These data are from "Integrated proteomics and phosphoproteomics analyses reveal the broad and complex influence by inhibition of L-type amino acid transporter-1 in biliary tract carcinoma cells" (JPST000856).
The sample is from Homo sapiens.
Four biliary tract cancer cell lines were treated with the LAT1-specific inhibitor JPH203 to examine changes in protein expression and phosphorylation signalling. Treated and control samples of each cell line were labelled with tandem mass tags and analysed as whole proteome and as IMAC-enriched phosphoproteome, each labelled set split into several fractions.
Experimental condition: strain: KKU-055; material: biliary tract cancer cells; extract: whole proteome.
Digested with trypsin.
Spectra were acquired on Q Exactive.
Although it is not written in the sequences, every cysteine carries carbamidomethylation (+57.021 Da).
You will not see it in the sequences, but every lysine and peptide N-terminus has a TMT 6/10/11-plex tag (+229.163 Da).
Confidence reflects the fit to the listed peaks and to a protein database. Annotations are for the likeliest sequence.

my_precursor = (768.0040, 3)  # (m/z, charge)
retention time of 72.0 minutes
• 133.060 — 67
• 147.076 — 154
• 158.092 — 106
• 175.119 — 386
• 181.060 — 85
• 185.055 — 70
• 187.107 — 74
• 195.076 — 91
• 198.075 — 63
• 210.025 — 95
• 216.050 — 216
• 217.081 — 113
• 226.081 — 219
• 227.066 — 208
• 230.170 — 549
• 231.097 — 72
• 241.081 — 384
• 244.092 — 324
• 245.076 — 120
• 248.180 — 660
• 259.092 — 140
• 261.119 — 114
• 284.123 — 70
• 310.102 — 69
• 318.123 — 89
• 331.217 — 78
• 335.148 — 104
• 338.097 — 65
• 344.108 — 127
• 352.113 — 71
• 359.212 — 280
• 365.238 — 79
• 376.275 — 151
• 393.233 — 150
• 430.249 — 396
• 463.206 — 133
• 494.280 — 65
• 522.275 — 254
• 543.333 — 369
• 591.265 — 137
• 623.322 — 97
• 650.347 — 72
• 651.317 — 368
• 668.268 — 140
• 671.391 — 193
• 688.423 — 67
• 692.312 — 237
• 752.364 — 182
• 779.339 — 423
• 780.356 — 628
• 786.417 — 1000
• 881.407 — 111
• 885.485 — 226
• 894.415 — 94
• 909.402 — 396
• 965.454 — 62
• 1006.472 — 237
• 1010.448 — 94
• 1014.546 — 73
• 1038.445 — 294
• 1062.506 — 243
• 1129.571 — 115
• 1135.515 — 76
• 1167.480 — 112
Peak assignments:
175.119 → y1
335.148 → y2
463.206 → y3
591.265 → y4
692.312 → y5
779.339 → y6
1006.472 → y9
1135.515 → y10
393.233 → b1
522.275 → b2
651.317 → b3
780.356 → b4
909.402 → b5
1038.445 → b6
1167.480 → b7
158.092 → y1-NH3
318.123 → y2-NH3
365.238 → a1
494.280 → a2
623.322 → a3
752.364 → a4
881.407 → a5
1010.448 → a6
226.081 → internal EGG-H2O
244.092 → internal EGG
230.170 → whole tag
ID: YEEEEEEEGGLSTQQCR
Confidence: 99%
Modifications: only the fixed ones | Theoretical neutral mass: 2300.9906 Da | Bonds covered: 14 of 16 | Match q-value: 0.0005 | Protein match: Prickle-like protein 2 (PRICKLE2, Q7Z3G6) | Position in protein: 503-519 | Protein's organism: Homo sapiens | Residues whose order the peaks leave open: G9-L11